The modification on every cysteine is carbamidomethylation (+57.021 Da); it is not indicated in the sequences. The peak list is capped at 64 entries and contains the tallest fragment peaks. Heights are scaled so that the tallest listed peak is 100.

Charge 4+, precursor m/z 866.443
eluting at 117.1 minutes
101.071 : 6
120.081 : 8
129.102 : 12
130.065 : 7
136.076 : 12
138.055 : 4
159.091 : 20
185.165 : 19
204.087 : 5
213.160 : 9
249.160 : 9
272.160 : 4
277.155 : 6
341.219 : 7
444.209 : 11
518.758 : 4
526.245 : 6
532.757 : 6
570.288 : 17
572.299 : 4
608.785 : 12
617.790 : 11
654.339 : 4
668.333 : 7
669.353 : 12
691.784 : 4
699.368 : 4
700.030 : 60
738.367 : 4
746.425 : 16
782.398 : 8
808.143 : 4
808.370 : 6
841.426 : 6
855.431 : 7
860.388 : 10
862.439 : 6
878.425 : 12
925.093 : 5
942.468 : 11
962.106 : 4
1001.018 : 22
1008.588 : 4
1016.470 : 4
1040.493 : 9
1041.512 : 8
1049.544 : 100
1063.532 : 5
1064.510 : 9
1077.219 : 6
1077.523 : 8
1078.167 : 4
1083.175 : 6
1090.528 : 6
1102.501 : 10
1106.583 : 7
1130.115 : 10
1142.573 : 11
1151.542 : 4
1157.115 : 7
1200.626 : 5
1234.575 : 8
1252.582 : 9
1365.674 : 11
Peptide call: YLDKTEQWSTLPPETKDHAVDLIQKGYMR (90%)
Modified residues: none | Formula: C155H240N40O48S | Calculated mass: 3461.7289 Da | Explained intensity: 50% | Cleavages seen: 10 of 28 | Neutral mass: 3461.743 Da | Stretches of unproven order: Y1-L2, D3-Q7, P13-I23, G26-R29
Ion assignments: imm. Q at 101.071, imm. Y at 136.076, imm. W at 159.091, a2 at 249.160, b2 at 277.155, y4 at 526.245, b8++ at 532.757, b10-H2O++ at 617.790, y5 at 654.339, y18+++ at 700.030, y6 at 782.398, y22+++ at 862.439, b7 at 878.425, y17++ at 1001.018, y18++ at 1049.544, b8 at 1064.510, b9 at 1151.542, b10-H2O at 1234.575, b10 at 1252.582, b11 at 1365.674

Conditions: In terms of species, the sample is from Homo sapiens. Conditions of this sample: material: prostate tissue, FFPE radical prostatectomy; extract: whole cell protein extract, FASP digest; method: super-SILAC spike-in, SAX fractionation, Q Exactive. Digest: trypsin. The peptide ions were fragmented by HCD.